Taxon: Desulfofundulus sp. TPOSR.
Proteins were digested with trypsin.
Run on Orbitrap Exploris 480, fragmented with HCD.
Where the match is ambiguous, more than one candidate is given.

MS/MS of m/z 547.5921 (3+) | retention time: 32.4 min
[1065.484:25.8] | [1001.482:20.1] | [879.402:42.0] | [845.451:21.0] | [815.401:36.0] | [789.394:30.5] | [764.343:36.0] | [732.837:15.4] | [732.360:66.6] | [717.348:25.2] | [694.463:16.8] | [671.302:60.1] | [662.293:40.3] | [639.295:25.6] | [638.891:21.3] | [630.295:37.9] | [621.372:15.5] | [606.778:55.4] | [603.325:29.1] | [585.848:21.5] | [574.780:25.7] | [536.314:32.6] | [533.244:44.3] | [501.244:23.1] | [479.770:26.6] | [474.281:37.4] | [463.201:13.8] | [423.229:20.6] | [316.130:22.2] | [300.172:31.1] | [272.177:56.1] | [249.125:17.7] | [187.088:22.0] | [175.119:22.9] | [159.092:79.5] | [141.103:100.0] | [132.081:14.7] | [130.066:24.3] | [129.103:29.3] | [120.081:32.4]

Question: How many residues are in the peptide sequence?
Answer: Residue count: 12.

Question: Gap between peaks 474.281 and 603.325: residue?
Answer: Peak-to-peak difference 129.044; matches glutamate (E), residue mass 129.043.

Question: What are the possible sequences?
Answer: IWEFWM[Oxidation]EEGKNR
Probability: 99%

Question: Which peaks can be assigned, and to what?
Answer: 159.092 is Imm-W; 671.302 is y10^2; 272.177 is a2; 606.778 is y9^2; 533.244 is y8^2; 879.402 is y7; 662.293 is y10-18^2; 474.281 is y4; 815.401 is y7-64; 764.343 is y11^2; 120.081 is Imm-F; 300.172 is b2; 603.325 is y5; 1065.484 is y8; 574.780 is y9-64^2; 501.244 is y8-64^2; 175.119 is y1; 316.130 is int WE; 1001.482 is y8-64; 463.201 is int WEF

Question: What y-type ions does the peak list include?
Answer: y1, y4, y5, y7, y8, y9, y10 and y11.

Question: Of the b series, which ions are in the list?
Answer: b2.